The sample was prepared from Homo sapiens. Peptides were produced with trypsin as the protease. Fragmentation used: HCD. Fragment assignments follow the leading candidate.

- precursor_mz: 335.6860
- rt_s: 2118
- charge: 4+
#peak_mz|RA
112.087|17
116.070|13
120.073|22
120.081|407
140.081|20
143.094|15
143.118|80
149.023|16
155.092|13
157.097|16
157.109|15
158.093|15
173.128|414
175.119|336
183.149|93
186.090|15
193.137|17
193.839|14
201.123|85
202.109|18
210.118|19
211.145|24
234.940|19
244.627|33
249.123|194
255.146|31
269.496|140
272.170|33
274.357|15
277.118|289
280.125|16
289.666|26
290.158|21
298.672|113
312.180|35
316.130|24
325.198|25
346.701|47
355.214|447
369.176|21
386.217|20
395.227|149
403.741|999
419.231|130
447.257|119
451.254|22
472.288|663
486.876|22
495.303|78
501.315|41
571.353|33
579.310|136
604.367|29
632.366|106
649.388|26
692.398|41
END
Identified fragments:
mz,ion
112.087,imm R-NH3
120.081,imm F
157.109,y1-H2O
158.093,y1-NH3
173.128,internal LS-CO
175.119,y1
183.149,internal PL-CO
201.123,internal LS
211.145,internal PL
249.123,a2
269.496,y6+++
277.118,b2
290.158,y4-NH3++
298.672,y4++
312.180,y2
316.130,b3-H2O
346.701,y5-NH3++
355.214,y5++
395.227,y6-NH3++
403.741,y6++
447.257,y7++
451.254,y3-NH3
495.303,internal PLQR
579.310,y4-NH3
632.366,internal PLQRH
692.398,y5-NH3
Possible identities:
1) FEGLSPLQRHR (confidence 0.99)
Formula: C59H94N20O16
Calculated mass: 1338.7157 Da
Mass error: -0.6 ppm
Bonds covered: 7 of 10
Order not shown by the fragments: F1-E2, G3-L4, Q8-R9